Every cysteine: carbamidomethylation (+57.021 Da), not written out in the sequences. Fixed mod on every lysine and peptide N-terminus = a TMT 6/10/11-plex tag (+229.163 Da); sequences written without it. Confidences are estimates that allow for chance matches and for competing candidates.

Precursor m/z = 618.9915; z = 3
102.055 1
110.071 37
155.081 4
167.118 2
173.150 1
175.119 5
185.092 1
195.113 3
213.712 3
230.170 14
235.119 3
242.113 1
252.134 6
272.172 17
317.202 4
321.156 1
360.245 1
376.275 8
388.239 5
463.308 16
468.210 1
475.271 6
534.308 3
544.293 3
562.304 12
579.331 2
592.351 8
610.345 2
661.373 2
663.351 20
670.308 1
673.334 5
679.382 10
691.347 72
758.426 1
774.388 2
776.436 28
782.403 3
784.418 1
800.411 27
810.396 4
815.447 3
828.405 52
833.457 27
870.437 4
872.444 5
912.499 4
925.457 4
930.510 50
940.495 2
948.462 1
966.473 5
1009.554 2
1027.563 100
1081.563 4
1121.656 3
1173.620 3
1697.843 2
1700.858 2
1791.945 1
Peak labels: y1 +K at 376.275, y2 +S at 463.308, y3 +E at 592.351, y4 +S at 679.382, y5 +P at 776.436, y6 +G at 833.457, y7 +P at 930.510, y8 +P at 1027.563, b1 +S at 317.202, b2 +A at 388.239, b3 +S at 475.271, b4 +S at 562.304, b5 +E at 691.347, b6 +H at 828.405, b7 +P at 925.457, y4-H2O at 661.373, y5-H2O at 758.426, y6-H2O at 815.447, y7-H2O at 912.499, y8-H2O at 1009.554, b4-H2O at 544.293, b5-H2O at 673.334, b6-H2O at 810.396, a2 at 360.245, a4 at 534.308, a5 at 663.351, a6 at 800.411, int PG at 155.081, int PP-CO at 167.118, int PS at 185.092, int PP at 195.113, int HP at 235.119, int GPS at 242.113, int PPG at 252.134, int PGPSE at 468.210, E immonium at 102.055, H immonium at 110.071, intact tag at 230.170
Suggested sequence: SASSEHPPGPSESK
Match confidence: confident, 99%
Modified residues: only the fixed ones | Formula: C73[13C]8H129N19[15N]2O28 | Calculated mass: 1853.9525 Da | Share of listed intensity explained: 89% | Backbone bonds with an ion: 13 of 13 | Taxon: Homo sapiens

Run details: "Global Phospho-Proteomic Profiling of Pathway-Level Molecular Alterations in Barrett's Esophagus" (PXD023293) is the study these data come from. This sample is of Homo sapiens origin. Sample conditions: material: esophageal biopsy; multiplexed: Barrett's esophagus, paired adjacent normal and non-Barrett's control biopsies. The sample was digested using trypsin. The experiment used Q Exactive HF-X as its mass spectrometer. Fragment peaks have been charge-reduced to 1+ wherever their charge could be determined.